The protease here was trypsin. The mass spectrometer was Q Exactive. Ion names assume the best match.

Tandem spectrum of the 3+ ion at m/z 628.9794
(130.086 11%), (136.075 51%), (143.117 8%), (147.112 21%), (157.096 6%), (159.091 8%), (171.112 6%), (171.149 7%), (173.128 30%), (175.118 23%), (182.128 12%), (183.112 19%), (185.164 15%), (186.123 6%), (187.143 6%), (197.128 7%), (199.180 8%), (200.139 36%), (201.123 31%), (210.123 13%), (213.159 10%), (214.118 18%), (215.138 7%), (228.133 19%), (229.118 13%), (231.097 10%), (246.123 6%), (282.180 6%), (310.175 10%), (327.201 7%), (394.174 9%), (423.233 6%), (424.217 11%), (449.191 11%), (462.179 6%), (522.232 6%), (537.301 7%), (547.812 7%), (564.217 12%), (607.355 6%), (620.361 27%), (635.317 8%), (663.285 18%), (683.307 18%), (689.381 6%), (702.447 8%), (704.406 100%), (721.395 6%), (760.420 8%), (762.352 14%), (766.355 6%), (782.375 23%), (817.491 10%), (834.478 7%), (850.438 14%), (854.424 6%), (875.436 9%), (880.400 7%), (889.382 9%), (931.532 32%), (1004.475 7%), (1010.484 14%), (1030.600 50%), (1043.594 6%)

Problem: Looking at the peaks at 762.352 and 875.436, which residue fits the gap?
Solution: The gap comes to 113.084. The residue that fits is leucine or isoleucine (L/I), residue mass 113.084.

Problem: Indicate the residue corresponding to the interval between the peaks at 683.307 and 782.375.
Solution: Observed difference: 99.068. Matching residue: valine (V). Residue mass: 99.068.

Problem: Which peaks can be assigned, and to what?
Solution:
175.118: y1
449.191: y3
564.217: y4
663.285: y5
762.352: y6
875.436: y7
1004.475: y8
683.307: b6
782.375: b7
1010.484: b9

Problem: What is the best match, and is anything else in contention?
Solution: NRDPAEVVELVVDNC(cam)R [99%]
Probably co-isolated: QVVNIPSFVVR (2+, m/z 629.37): b2 228.133, b3 327.201, y5 607.355, y6 704.406, y7 817.491, y8 931.532, y9 1030.600